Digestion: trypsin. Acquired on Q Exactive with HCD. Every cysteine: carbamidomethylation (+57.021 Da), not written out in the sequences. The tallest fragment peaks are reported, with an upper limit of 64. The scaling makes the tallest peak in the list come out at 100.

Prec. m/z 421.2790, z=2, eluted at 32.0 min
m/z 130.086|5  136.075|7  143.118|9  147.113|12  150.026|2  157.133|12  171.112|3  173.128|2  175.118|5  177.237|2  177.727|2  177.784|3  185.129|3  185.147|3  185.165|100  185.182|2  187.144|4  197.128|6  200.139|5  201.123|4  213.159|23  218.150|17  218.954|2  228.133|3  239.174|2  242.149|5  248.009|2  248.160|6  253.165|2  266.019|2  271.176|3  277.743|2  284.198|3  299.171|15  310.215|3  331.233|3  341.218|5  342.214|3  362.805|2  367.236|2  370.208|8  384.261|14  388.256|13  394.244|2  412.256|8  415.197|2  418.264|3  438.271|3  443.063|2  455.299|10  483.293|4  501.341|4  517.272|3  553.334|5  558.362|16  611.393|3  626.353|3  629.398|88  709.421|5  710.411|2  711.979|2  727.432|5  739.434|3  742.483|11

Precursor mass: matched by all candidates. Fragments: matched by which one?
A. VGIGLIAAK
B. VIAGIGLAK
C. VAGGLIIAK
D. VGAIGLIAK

(B)
Matched fragment ions of the b and y series: 3 for A, 11 for B, 6 for C and 7 for D.

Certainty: confident
Ions assigned:
* 185.165 = a2+
* 629.398 = y7+
* 213.159 = b2+
* 218.150 = y2+
* 558.362 = y6+
* 299.171 = AGIG internal
* 388.256 = y4+
* 147.113 = y1+
* 157.133 = IA-CO internal
* 742.483 = y8+
* 143.118 = GI-CO internal
* 341.218 = b4+
* 200.139 = y2-H2O+
* 242.149 = IAG internal
* 130.086 = y1-NH3+
* 501.341 = y5+
* 201.123 = y2-NH3+
* 228.133 = GIG internal
* 331.233 = y3+
* 171.112 = GI internal
* 284.198 = b3+
* 185.129 = IA internal